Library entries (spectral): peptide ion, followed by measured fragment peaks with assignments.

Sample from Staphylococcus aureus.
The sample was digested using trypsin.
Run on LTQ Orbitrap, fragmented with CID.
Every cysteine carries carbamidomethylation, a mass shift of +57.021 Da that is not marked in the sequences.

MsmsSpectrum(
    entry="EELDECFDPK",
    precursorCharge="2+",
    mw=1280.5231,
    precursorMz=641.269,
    productMz=[226.155, 244.166, 245.077, 259.093, 354.166, 358.163, 359.193, 423.134, 430.086, 469.193, 506.261, 512.227, 512.728, 598.237, 614.083, 623.760, 624.300, 625.092, 632.766, 666.292, 667.295, 669.007, 758.266, 759.269, 795.334, 796.337, 814.326, 815.329, 893.353, 905.334, 906.338, 910.362, 911.364, 924.347, 1003.355, 1020.360, 1021.364, 1024.448, 1038.372, 1039.375],
    relInt=[9, 87, 15, 8, 16, 14, 53, 9, 11, 42, 34, 14, 55, 36, 12, 25, 13, 9, 100, 70, 93, 10, 22, 36, 38, 66, 21, 39, 10, 9, 23, 34, 87, 9, 12, 16, 62, 56, 20, 87],
    ion=["y2-H2O", "y2", "internal DE", "b2", "b3-H2O", "internal ELD", "y3", "internal CFD", "", "b4-H2O", "y4", "y8²⁺", "", "b5-H2O", "", "", "", "", "", "y5", "", "", "b6-H2O", "", "y6", "", "", "", "", "b7-H2O", "", "y7", "", "", "", "b8-H2O", "", "", "b8", ""]
)
Confidence: 99%

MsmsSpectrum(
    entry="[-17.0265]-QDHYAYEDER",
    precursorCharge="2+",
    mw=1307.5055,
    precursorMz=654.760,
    productMz=[287.135, 304.161, 336.131, 364.125, 419.188, 499.194, 523.285, 527.188, 539.743, 541.730, 548.231, 548.749, 549.741, 598.225, 620.052, 621.656, 621.992, 637.804, 639.672, 640.006, 645.348, 645.682, 645.754, 645.811, 646.017, 646.812, 648.675, 649.006, 649.343, 649.674, 711.294, 761.288, 779.294, 782.331, 851.386, 890.334, 945.395, 1005.358, 1096.489, 1134.410],
    relInt=[5, 62, 4, 24, 4, 14, 14, 38, 8, 11, 15, 5, 9, 35, 7, 4, 4, 13, 7, 7, 19, 22, 29, 4, 15, 10, 5, 18, 9, 7, 45, 16, 5, 54, 4, 10, 23, 100, 11, 6],
    ion=["y2-NH3", "y2", "a3", "b3", "y3", "a4", "", "b4", "", "y8²⁺", "y4", "", "", "b5", "", "", "", "", "", "", "", "", "parent-H2O²⁺", "", "", "", "", "", "", "", "y5", "b6", "", "y6", "", "b7", "y7", "b8", "", "b9"]
)
Confidence: 99%

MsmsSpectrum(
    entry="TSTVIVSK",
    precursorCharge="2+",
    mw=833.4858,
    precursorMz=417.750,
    productMz=[161.092, 182.081, 187.144, 189.087, 218.059, 234.145, 261.621, 314.705, 328.963, 333.213, 346.975, 365.661, 371.192, 386.732, 399.740, 408.745, 411.849, 412.182, 446.297, 481.277, 502.288, 516.796, 522.234, 534.785, 545.366, 619.312, 620.289, 631.247, 646.414, 664.414, 733.442],
    relInt=[2, 2, 1, 8, 2, 1, 1, 19, 2, 2, 2, 3, 1, 9, 100, 41, 3, 1, 4, 1, 1, 11, 3, 9, 5, 2, 1, 1, 28, 1, 1],
    ion=["a2", "", "", "b2", "", "y2", "", "y6-H2O²⁺", "", "y3", "", "", "b4-H2O", "", "", "parent-H2O²⁺", "", "", "y4", "", "b5", "", "", "", "y5", "", "", "", "y6", "", "y7"]
)
Confidence: 99%